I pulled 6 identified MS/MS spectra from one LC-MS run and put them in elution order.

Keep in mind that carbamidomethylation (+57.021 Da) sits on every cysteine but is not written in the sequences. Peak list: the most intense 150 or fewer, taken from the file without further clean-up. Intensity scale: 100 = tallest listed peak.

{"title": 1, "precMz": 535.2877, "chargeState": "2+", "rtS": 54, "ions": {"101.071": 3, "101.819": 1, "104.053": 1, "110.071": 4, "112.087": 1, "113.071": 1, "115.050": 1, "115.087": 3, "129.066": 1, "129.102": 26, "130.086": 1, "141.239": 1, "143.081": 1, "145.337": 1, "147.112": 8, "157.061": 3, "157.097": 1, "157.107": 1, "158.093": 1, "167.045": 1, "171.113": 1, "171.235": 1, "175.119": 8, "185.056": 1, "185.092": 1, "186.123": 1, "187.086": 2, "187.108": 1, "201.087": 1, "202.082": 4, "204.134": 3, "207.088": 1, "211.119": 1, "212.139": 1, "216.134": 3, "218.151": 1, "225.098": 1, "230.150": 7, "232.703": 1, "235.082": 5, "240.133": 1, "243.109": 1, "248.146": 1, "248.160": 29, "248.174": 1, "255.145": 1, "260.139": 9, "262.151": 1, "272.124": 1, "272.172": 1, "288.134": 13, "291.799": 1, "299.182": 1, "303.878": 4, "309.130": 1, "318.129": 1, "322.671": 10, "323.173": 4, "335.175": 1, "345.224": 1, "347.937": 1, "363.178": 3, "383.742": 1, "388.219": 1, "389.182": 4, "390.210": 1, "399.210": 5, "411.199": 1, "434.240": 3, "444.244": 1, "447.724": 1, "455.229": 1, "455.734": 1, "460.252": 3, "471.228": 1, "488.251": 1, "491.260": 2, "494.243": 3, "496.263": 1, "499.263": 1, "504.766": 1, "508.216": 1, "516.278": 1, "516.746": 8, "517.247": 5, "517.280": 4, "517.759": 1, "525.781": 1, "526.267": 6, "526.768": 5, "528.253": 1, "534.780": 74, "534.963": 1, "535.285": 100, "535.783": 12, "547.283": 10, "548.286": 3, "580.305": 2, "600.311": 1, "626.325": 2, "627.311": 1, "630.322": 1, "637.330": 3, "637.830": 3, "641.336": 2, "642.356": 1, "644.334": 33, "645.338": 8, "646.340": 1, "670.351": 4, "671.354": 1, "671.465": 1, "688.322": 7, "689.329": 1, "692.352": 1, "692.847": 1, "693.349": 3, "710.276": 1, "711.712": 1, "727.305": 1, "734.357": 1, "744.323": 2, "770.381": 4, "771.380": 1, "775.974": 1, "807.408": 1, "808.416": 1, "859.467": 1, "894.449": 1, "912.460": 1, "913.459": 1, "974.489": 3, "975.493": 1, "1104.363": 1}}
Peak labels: y1 175.119, y2 262.151, y3 399.210, y4 528.253, y5 641.336, y6 770.381, y8++ 499.263, b2 143.081, b3 299.182, b6 670.351, b7 807.408, b8 894.449, b8++ 447.724, y1-H2O 157.107, y1-NH3 158.093, y7-NH3++ 455.229, b4-NH3 411.199, a2 115.087, a6 642.356, precursor-H2O++ 525.781, precursor-NH3++ 526.267, precursor++ 534.780, imm H 110.071, imm R-NH3 112.087, y7-NH3++ isotope 455.734, precursor-NH3++ isotope 526.768, precursor++ isotope 535.285, precursor++ 2nd isotope 535.783, b6 isotope 671.354, y6 isotope 771.380, b7 isotope 808.416
Proposed sequence: AARELEHSR via the M+1 peak
Reliability: 0.90
Matched intensity: 44% | Residues whose order the peaks leave open: none

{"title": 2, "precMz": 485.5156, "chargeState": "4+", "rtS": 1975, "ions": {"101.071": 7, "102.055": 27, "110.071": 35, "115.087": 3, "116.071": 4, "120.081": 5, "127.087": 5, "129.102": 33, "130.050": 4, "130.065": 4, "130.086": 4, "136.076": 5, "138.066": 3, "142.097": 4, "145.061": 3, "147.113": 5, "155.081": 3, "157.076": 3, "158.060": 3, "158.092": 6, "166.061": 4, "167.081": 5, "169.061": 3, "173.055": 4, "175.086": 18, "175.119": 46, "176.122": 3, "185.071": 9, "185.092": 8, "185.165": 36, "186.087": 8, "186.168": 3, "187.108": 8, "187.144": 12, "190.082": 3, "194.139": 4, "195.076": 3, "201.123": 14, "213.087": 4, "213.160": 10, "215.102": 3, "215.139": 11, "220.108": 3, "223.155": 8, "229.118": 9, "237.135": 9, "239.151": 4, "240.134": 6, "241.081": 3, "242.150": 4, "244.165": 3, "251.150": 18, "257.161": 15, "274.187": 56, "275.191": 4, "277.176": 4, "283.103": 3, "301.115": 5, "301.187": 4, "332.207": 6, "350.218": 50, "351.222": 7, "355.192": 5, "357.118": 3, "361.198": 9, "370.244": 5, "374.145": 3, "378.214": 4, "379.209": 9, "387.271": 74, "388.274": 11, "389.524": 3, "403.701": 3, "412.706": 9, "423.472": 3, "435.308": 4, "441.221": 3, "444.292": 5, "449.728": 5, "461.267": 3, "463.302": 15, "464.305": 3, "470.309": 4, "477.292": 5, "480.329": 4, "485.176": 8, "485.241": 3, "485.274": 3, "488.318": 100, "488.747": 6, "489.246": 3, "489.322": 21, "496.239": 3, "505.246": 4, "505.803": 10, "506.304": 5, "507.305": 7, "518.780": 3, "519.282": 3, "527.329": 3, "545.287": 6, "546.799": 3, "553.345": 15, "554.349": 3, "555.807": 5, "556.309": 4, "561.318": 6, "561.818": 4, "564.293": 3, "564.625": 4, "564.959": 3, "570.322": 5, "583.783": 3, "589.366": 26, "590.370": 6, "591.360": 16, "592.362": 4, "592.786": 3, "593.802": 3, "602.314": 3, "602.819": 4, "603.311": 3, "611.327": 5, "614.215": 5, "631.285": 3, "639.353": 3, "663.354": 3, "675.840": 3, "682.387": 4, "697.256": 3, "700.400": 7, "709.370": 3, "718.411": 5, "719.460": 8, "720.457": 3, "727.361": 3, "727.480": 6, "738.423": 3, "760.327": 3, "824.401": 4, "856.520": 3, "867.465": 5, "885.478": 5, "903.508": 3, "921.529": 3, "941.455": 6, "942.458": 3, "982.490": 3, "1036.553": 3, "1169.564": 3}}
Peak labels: y1 175.119, y2 274.187, y3 387.271, y3++ 194.139, y4 488.318, y5 589.366, y6 718.411, b2 213.160, b3 350.218, b4 463.302, b5 591.360, b6 719.460, b7 921.529, b7++ 461.267, b8 1036.553, b8++ 518.780, b10++ 611.327, b11++ 675.840, y1-NH3 158.092, y2-NH3 257.161, y3-NH3 370.244, y4-H2O 470.309, y6-H2O 700.400, y8-H2O 885.478, b3-H2O 332.207, b10-H2O++ 602.314, a2 185.165, a4 435.308, int(DG-CO) 145.061, int(DG) 173.055, int(GQ) 186.087, int(TL-CO) 187.144, int(TL) 215.139, int(HL-CO) 223.155, int(VH) 237.135, int(LQ) 242.150, int(HL) 251.150, int(DGQ) 301.115, int(HLQ) 379.209, int(HLQK) 507.305, imm Q 101.071, imm E 102.055, imm H 110.071, y1 isotope 176.122, a2 isotope 186.168, y2 isotope 275.191, b3 isotope 351.222, y3 isotope 388.274, b4 isotope 464.305, y4 isotope 489.322, b8++ isotope 519.282, y5 isotope 590.370, b5 isotope 592.362, b10-H2O++ isotope 602.819
Proposed sequence: LVHLQKW[Oxidation]DGQETTLVR
Reliability: 0.90
Matched intensity: 62% | Source protein: Fatty acid-binding protein, heart (FABP3, P05413) | Residues whose order the peaks leave open: L1-V2, G9-Q10

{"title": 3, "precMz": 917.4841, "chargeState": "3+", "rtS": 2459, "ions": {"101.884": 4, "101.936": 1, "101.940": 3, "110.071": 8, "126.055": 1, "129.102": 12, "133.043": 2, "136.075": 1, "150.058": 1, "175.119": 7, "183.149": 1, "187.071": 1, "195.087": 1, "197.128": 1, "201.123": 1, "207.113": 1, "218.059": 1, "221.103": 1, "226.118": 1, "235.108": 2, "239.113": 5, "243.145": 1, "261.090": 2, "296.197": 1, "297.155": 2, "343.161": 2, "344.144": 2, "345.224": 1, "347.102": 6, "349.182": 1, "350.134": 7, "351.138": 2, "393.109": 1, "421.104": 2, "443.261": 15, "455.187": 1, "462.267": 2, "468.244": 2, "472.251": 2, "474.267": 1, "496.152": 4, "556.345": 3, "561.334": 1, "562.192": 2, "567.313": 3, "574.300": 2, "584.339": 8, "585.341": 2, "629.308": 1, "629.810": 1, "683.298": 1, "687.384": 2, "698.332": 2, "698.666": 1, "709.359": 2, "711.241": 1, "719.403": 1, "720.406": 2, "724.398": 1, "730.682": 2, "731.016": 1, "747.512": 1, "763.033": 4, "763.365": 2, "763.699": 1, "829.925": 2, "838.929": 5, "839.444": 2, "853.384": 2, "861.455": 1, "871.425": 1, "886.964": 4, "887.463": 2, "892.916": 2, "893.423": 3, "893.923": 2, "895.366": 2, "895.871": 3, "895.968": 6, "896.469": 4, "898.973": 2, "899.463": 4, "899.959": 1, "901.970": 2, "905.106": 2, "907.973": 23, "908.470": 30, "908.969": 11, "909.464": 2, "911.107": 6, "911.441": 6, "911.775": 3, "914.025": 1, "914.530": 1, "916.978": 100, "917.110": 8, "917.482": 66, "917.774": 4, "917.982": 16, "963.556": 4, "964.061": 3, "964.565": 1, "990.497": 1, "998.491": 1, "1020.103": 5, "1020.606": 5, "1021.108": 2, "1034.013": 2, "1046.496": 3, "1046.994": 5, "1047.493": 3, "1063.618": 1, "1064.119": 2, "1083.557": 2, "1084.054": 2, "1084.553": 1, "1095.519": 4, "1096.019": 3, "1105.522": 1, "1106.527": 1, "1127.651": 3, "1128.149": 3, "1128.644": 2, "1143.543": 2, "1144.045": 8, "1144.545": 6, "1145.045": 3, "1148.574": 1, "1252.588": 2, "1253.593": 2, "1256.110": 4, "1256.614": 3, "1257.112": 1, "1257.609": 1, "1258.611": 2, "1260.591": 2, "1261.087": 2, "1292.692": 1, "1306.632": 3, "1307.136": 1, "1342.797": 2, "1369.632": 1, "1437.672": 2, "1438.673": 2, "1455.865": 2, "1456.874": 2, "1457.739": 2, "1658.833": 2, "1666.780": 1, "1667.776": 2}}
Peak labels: y1 150.058, y4 496.152, y6 711.241, y13 1457.739, y20++ 1083.557, b5 584.339, b12 1292.692, b17++ 914.025, b18++ 963.556, b19++ 1020.103, b20++ 1063.618, b21++ 1127.651, y2-H2O 261.090, b4-NH3 468.244, b5-NH3 567.313, a5 556.345, imm C(cam) 133.043, b5 isotope 585.341, b17++ isotope 914.530, b18++ isotope 964.061, b18++ 2nd isotope 964.565, b19++ isotope 1020.606, b19++ 2nd isotope 1021.108, b20++ isotope 1064.119, y20++ isotope 1084.054, y20++ 2nd isotope 1084.553, b21++ isotope 1128.149, b21++ 2nd isotope 1128.644
Proposed sequence: KIENVPTGPNNKPKLPVVISQCGEM via the M+1 peak
Reliability: 0.90
Matched intensity: 11% | Source protein: Peptidyl-prolyl cis-trans isomerase H (PPIH, O43447) | Residues whose order the peaks leave open: K1-V5, P6-K12, P13-V17, C22-E24

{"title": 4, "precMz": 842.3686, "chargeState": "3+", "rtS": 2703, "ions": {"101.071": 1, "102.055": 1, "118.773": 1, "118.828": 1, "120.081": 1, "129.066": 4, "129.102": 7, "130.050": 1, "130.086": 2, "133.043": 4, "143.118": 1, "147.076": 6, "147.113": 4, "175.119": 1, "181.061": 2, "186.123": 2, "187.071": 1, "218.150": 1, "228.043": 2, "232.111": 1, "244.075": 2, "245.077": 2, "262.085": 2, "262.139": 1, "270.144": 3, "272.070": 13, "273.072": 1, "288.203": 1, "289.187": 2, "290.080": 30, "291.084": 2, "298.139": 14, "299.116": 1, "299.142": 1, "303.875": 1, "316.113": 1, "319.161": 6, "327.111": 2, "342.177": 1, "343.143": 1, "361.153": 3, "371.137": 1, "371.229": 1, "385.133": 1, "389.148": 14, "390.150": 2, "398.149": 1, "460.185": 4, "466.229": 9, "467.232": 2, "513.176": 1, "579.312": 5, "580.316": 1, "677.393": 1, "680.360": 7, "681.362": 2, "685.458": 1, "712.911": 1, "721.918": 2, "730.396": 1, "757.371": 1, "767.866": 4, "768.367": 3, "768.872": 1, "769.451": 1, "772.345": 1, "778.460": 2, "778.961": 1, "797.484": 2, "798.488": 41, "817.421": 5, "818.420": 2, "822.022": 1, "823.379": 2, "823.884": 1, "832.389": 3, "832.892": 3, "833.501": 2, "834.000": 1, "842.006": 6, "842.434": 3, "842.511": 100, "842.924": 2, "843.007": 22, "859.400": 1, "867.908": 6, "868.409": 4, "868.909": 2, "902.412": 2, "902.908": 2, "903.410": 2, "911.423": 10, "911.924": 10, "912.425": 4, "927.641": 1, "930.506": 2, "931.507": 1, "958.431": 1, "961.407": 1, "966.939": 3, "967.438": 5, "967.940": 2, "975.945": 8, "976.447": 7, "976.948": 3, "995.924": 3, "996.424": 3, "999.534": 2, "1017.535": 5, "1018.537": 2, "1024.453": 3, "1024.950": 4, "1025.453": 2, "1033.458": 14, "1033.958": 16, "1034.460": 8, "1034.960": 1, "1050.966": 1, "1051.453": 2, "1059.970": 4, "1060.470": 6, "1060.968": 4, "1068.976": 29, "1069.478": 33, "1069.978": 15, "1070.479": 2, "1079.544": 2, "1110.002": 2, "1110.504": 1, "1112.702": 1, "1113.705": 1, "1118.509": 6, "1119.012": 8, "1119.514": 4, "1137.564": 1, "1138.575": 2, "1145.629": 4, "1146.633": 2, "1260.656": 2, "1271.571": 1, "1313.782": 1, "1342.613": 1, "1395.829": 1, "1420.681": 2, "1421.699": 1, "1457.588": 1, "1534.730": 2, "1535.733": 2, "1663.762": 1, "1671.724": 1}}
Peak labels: y1 147.113, y2 262.139, y3 319.161, y4 466.229, y5 579.312, y6 680.360, y7 817.421, y8 930.506, y9 1017.535, y10 1145.629, y11 1260.656, y12 1420.681, y13 1534.730, y13++ 767.866, y14 1663.762, y14++ 832.389, y15++ 867.908, y16++ 911.423, y17++ 975.945, y18++ 1033.458, y19++ 1068.976, y20++ 1118.509, b1 130.050, b2 290.080, b3 389.148, b4 460.185, y1-H2O 129.102, y1-NH3 130.086, y14-H2O++ 823.379, y15-NH3++ 859.400, y16-H2O++ 902.412, y16-NH3++ 902.908, y17-H2O++ 966.939, y17-NH3++ 967.438, y18-H2O++ 1024.453, y18-NH3++ 1024.950, y19-H2O++ 1059.970, y19-NH3++ 1060.470, y20-NH3++ 1110.002, b2-H2O 272.070, b3-H2O 371.137, a1 102.055, a2 262.085, a3 361.153, int(AD) 187.071, int(DE) 245.077, int(ADE) 316.113, imm F 120.081, imm C(cam) 133.043, b2-H2O isotope 273.072, b2 isotope 291.084, b3 isotope 390.150, y4 isotope 467.232, y5 isotope 580.316, y6 isotope 681.362, y13++ isotope 768.367, y13++ 2nd isotope 768.872, y7 isotope 818.420, y14-H2O++ isotope 823.884, y14++ isotope 832.892, y15++ isotope 868.409, y15++ 2nd isotope 868.909, y16-NH3++ isotope 903.410, y16++ isotope 911.924, y16++ 2nd isotope 912.425, y8 isotope 931.507, y17-NH3++ isotope 967.940, y17++ isotope 976.447, y17++ 2nd isotope 976.948, y9 isotope 1018.537, y18-NH3++ isotope 1025.453, y18++ isotope 1033.958, y18++ 2nd isotope 1034.460, y18++ 3rd isotope 1034.960, y19-NH3++ isotope 1060.968, y19++ isotope 1069.478, y19++ 2nd isotope 1069.978, y19++ 3rd isotope 1070.479, y20-NH3++ isotope 1110.504, y20++ isotope 1119.012, y20++ 2nd isotope 1119.514, y10 isotope 1146.633, y13 isotope 1535.733
Proposed sequence: [Formyl]-TCVADESAENCDKSLHTLFGDK
Reliability: 0.90
Matched intensity: 60% | Source protein: Albumin (ALB, P02768) | Residues whose order the peaks leave open: none

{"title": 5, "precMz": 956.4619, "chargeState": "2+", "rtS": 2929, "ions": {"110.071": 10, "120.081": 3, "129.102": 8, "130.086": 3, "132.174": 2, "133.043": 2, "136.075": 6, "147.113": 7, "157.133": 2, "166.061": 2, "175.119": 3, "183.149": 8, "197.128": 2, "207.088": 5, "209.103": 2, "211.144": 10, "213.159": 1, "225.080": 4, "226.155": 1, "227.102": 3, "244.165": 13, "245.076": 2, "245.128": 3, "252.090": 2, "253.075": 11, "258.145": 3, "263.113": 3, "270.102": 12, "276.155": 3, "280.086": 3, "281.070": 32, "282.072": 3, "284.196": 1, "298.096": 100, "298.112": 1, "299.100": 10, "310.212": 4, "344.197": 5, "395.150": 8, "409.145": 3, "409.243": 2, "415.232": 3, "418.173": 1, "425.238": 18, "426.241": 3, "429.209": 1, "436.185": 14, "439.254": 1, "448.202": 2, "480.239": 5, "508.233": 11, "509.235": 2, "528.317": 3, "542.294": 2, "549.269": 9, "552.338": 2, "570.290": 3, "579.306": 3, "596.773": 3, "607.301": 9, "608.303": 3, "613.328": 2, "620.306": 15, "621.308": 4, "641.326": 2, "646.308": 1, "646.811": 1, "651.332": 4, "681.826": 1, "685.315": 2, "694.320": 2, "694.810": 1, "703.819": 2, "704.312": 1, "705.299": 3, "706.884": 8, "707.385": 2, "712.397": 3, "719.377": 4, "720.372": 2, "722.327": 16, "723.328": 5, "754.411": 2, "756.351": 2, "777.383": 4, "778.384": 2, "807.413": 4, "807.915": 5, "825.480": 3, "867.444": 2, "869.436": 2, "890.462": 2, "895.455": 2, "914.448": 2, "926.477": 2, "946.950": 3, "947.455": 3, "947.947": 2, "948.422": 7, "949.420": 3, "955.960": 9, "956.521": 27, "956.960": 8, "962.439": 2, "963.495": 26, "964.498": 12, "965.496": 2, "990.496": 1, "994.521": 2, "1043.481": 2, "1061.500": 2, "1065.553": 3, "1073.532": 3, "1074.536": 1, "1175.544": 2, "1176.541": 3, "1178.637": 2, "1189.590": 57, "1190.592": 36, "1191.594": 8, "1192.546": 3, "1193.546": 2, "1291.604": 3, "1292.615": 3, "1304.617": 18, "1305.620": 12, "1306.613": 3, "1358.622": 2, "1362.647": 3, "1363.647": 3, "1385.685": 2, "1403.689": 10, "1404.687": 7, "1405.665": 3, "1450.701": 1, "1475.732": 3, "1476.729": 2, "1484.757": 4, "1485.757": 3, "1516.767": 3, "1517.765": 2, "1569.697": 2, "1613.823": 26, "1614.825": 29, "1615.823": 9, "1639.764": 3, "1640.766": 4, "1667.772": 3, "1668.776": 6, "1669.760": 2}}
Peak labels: y1 147.113, y2 276.155, y3 436.185, y4 549.269, y5 620.306, y6 719.377, y8 963.495, y10 1189.590, y11 1304.617, y12 1403.689, y13 1516.767, y14 1613.823, y14++ 807.413, b2 298.096, b3 395.150, b4 508.233, b5 607.301, b6 722.327, b8 948.422, b10 1192.546, b10++ 596.773, b11 1291.604, b11++ 646.308, b12 1362.647, b12++ 681.826, b13 1475.732, y1-H2O 129.102, y1-NH3 130.086, y2-H2O 258.145, y3-H2O 418.173, y12-H2O 1385.685, b2-H2O 280.086, a1 133.043, a2 270.102, a4 480.239, a5 579.306, precursor-H2O++ 946.950, precursor++ 955.960, int(PL-CO) 183.149, int(PL) 211.144, int(LV) 213.159, int(PE) 227.102, int(PF) 245.128, int(VAL) 284.196, int(PLV) 310.212, int(PFV) 344.197, int(PFVA) 415.232, int(PLVD) 425.238, int(PFVAL) 528.317, int(PEPFV) 570.290, int(PEPFVA) 641.326, int(PLVDPE) 651.332, imm H 110.071, imm F 120.081, b2 isotope 299.100, int(PLVD) isotope 426.241, b4 isotope 509.235, b5 isotope 608.303, y5 isotope 621.308, b11++ isotope 646.811, b6 isotope 723.328, y14++ isotope 807.915, precursor-H2O++ isotope 947.455, b8 isotope 949.420, y8 isotope 964.498, y8 2nd isotope 965.496, y10 isotope 1190.592, y10 2nd isotope 1191.594, b10 isotope 1193.546, b11 isotope 1292.615, y11 isotope 1305.620, y11 2nd isotope 1306.613, b12 isotope 1363.647, y12 isotope 1404.687, b13 isotope 1476.729, y13 isotope 1517.765, y14 isotope 1614.825, y14 2nd isotope 1615.823
Proposed sequence: CHPLVDPEPFVALCEK via the M+1 peak
Reliability: 0.99
Matched intensity: 72% | Source protein: von Willebrand factor (VWF, P04275) | Residues whose order the peaks leave open: C1-H2, P7-E8, P9-F10

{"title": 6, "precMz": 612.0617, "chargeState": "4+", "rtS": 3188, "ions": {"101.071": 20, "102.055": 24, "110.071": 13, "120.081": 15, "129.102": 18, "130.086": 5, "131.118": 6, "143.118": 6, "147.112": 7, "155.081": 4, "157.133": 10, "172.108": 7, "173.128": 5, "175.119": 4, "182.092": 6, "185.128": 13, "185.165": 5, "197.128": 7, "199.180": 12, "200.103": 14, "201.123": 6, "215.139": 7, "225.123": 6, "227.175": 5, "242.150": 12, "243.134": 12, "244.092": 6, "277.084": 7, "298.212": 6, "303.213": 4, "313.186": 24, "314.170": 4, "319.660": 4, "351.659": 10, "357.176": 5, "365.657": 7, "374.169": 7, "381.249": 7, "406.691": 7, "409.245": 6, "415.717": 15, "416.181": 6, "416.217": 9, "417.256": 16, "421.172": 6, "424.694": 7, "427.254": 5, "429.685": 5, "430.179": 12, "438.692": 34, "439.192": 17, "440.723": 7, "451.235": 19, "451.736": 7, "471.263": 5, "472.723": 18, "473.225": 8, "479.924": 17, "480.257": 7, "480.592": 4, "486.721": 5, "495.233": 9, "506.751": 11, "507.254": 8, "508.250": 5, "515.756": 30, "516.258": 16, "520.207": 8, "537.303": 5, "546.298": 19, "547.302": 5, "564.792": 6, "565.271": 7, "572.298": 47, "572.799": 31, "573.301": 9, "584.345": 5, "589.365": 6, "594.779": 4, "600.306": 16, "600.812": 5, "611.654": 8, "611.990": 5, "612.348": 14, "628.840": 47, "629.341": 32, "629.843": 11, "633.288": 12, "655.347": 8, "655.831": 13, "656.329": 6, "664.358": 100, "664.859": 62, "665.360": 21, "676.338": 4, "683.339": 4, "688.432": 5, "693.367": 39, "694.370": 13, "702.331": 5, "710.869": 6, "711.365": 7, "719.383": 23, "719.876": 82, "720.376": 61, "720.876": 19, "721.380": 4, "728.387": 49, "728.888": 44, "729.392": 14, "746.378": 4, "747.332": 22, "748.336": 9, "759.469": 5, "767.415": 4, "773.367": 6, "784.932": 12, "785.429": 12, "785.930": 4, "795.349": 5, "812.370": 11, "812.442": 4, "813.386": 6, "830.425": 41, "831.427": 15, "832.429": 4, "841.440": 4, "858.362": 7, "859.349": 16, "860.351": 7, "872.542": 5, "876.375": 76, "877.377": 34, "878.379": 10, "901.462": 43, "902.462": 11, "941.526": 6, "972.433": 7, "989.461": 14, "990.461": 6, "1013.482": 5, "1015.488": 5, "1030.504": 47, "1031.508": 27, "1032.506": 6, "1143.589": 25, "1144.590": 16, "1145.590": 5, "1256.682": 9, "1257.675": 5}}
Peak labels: y1 147.112, y2 303.213, y3 417.256, y4 546.298, y5 693.367, y6 830.425, y6++ 415.717, y7 901.462, y7++ 451.235, y8 1030.504, y8++ 515.756, y9 1143.589, y9++ 572.298, y10 1256.682, y10++ 628.840, y11++ 664.358, y12++ 728.387, y13++ 784.932, b2 277.084, b4 520.207, b5 633.288, b6 747.332, b6++ 374.169, b7 876.375, b7++ 438.692, b8 989.461, b8++ 495.233, b10++ 594.779, y1-H2O 129.102, y1-NH3 130.086, y5-NH3 676.338, y8-NH3 1013.482, y8-H2O++ 506.751, y11-H2O++ 655.347, y12-H2O++ 719.383, y12-NH3++ 719.876, b6-CH4SO 683.339, b6-NH3++ 365.657, b7-H2O 858.362, b7-NH3 859.349, b7-H2O++ 429.685, b7-NH3++ 430.179, b8-NH3 972.433, b8-NH3++ 486.721, int(AL-CO) 157.133, int(QA-CO) 172.108, int(AL) 185.128, int(LI-CO) 199.180, int(QA) 200.103, int(EL-CO) 215.139, int(EL-H2O) 225.123, int(LI) 227.175, int(LQ) 242.150, int(EL) 243.134, int(NE) 244.092, int(ALI) 298.212, int(LQA) 313.186, int(IEA) 314.170, int(LNE) 357.176, int(ALIE) 427.254, imm Q 101.071, imm E 102.055, imm H 110.071, imm F 120.081, y6++ isotope 416.217, b7++ isotope 439.192, y7++ isotope 451.736, y8-H2O++ isotope 507.254, y8++ isotope 516.258, y4 isotope 547.302, y9++ isotope 572.799, y9++ 2nd isotope 573.301, y10++ isotope 629.341, y10++ 2nd isotope 629.843, y11++ isotope 664.859, y11++ 2nd isotope 665.360, y5 isotope 694.370, y12-NH3++ isotope 720.376, y12-NH3++ 2nd isotope 720.876, y12-NH3++ 3rd isotope 721.380, y12++ isotope 728.888, y12++ 2nd isotope 729.392, b6 isotope 748.336, y13++ isotope 785.429, y13++ 2nd isotope 785.930, y6 isotope 831.427, y6 2nd isotope 832.429, b7-NH3 isotope 860.351, b7 isotope 877.377, b7 2nd isotope 878.379, y7 isotope 902.462, b8 isotope 990.461, y8 isotope 1031.508, y8 2nd isotope 1032.506, y9 isotope 1144.590, y9 2nd isotope 1145.590, y10 isotope 1257.675
Proposed sequence: M[Oxidation]EKDLNELQALIEAHFENRK via the M+1 peak
Reliability: 0.99
Matched intensity: 83% | Source protein: Troponin T, cardiac muscle (TNNT2, P45379) | Residues whose order the peaks leave open: M1-E2, K3-D4

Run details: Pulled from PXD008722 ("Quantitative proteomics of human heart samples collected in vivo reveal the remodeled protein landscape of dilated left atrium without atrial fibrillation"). The sample originates from Homo sapiens. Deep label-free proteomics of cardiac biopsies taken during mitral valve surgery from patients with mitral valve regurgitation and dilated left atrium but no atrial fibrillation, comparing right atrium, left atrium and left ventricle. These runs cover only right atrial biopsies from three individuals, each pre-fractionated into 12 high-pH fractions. Sample details: material: right atrium biopsy; clinical group: mitral valve regurgitation; fraction: 2. The digest was prepared with trypsin. Fragmentation by HCD; spectra measured on Q Exactive.